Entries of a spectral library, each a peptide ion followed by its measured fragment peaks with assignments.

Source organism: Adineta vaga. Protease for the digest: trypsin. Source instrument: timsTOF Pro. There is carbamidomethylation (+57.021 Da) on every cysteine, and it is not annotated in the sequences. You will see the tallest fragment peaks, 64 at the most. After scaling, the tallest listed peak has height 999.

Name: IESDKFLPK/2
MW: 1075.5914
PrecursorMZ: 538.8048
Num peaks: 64
226.159 20
244.161 46
244.168 88 y2
251.122 60
355.204 21
357.254 22 y3
400.738 47
417.735 33 y7^2
418.253 19
429.180 24
442.192 28
444.240 21
446.275 96
460.217 67
462.223 18
470.263 21
478.230 95 int. SDKF
504.285 35 int. DKFL
504.319 70 y4
546.283 28
559.359 20
561.269 22
563.320 91
571.255 23
573.294 34 b5
574.304 137
579.328 27
589.259 125
591.312 231
607.274 94
623.348 37
632.414 110 y5
642.361 36
651.366 19
654.354 61
655.348 43
659.325 19
672.368 999
675.343 37
685.342 47
688.386 23
692.372 32
693.367 38
702.348 243 b6-H2O
704.314 28
720.355 371 b6
738.361 19
747.442 63 y6
783.442 22
789.413 19
800.464 210
805.448 29 a7
816.445 26 y7-H2O
833.449 31 b7
834.444 38
834.472 493 y7
835.423 50
909.401 41
927.480 24
945.517 30 y8-H2O
963.516 423 y8
1058.559 28
1076.594 274 p
4700.382 49
Reliability: very strong

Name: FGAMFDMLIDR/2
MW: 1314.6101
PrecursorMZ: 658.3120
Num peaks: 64
205.097 28 b2
260.099 17
260.193 14
263.125 15
267.148 15
276.135 140 b3
290.147 34 y2
307.144 15
331.177 64
358.204 19
362.161 15
378.179 23
379.184 110
390.184 14
394.146 38 int. MFD
394.197 17
403.229 53 y3
407.177 74 b4
445.190 15
457.277 18
465.183 21 int. AMFD
477.181 16
493.207 15
497.188 17
504.194 23
505.774 16
507.224 65
513.231 18
516.314 117 y4
520.745 15 y8^2
526.253 66
537.271 14
590.281 14
590.790 17
641.402 22
647.357 372 y5
649.313 29 p-H2O^2
651.265 17 b6-H2O
653.348 15
670.279 34
729.454 23
738.335 18
749.916 29
754.310 15
762.327 17
762.384 822 y6
766.326 37
840.536 15
871.529 25
891.430 15
909.403 29
909.451 999 y7
919.430 28
931.923 14
946.036 14
972.565 51
1040.493 594 y8
1111.528 65 y9
1112.534 141
1168.553 91 y10
1169.555 197
1315.619 32 p
1400.759 55
3642.424 17
Reliability: very strong

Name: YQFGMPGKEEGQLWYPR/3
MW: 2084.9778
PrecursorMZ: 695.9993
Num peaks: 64
292.125 62 b2
435.235 60 y3
439.199 63 b3
496.223 59 b4
513.273 88
534.234 31
582.229 40
599.265 31
599.291 31
620.317 224
628.262 38
641.051 32
647.916 30
662.313 181
684.682 33
697.620 34
708.330 32
713.330 30
734.340 31
734.402 110 y5
749.341 275
786.889 32 y13-H2O^2
802.712 35
824.902 202
835.397 31
839.426 69
848.417 101
876.393 43
877.745 82
889.432 36 y15-NH3^2
894.437 54
896.446 42
898.431 149
912.452 93
914.402 30
919.479 63 y7
933.424 32
945.437 36
963.438 124
967.448 30
1005.519 102
1025.528 97
1062.501 88
1177.562 69 y9
1210.556 36
1240.625 40
1451.700 162
1459.731 651 y12
1590.776 87 y13
1647.788 279 y14
1794.870 999 y15
1825.905 84
1893.845 34 b16-H2O
1905.901 163 y16-NH3
2051.932 127
2068.968 137
2086.986 199
2090.920 116
2432.093 78
2450.086 74
2647.234 408
2651.280 40
2781.645 129
3485.869 64
Reliability: very strong

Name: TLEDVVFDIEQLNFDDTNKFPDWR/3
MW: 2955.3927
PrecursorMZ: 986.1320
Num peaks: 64
344.148 81 int. EDV
344.183 53 b3
361.200 77 y2
361.210 22
427.184 23
443.202 22
459.211 49 b4
530.284 80 a5
532.278 20 y8^2
540.267 75 b5-H2O
558.278 202 b5
573.281 24 y4
624.294 21
629.353 27 a6
639.335 35 b6-H2O
657.346 232 b6
681.322 52
684.850 29
707.832 22
720.350 44 y5
721.337 26
747.385 20
758.380 20
804.417 34 b7
805.407 38
813.416 26
892.444 24
915.765 22
938.429 55
961.822 45
963.452 27
987.783 83
989.133 32
1014.510 26 b9-H2O
1051.510 36
1079.013 35
1251.629 57
1373.141 41
1373.662 36
1554.698 54 y12
1795.828 57 y14
1924.889 91 y15
1973.887 64
2037.976 69 y16
2152.990 172 y17
2240.107 39
2282.051 62 y18-H2O
2300.064 648 y18
2355.101 23
2381.113 39 y19-H2O
2399.138 531 y19
2455.202 110
2498.193 84 y20
2513.282 21
2587.236 39
2587.256 32
2613.215 139 y21
2742.282 335 y22
2769.360 57
2936.407 92
2940.374 85
2956.403 999 p
4930.004 298
5000.000 434
Reliability: strong